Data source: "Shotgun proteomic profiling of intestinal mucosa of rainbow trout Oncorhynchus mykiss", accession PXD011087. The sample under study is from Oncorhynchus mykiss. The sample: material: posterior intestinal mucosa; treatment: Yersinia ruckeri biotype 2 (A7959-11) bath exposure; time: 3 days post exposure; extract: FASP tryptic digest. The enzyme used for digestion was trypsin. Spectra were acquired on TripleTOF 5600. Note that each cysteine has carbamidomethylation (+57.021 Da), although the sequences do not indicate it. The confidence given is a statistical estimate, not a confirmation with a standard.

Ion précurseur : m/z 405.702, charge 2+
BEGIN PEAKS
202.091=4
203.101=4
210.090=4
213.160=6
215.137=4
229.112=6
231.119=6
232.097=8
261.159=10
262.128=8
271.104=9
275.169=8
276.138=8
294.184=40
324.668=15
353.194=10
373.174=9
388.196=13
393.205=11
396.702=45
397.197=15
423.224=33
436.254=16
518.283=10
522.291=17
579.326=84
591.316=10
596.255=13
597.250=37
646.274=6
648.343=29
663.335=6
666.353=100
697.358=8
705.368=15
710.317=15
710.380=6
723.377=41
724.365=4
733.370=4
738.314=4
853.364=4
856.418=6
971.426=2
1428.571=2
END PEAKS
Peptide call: SGSGVEFK - secure
Elemental formula: C35H55N9O13
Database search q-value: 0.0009
Protein match: Non-selective voltage-gated ion channel VDAC2 (LOC110530588, A0A8C7PS94)
Protein's organism: Oncorhynchus mykiss
What each peak is:
232.097	b3
271.104	b4-H2O
294.184	y2
324.668	y6-H2O++
373.174	int. SGVE
396.702	parent-H2O++
397.197	parent-NH3++
423.224	y3
522.291	y4
579.326	y5
646.274	b7-H2O
648.343	y6-H2O
666.353	y6
705.368	y7-H2O
723.377	y7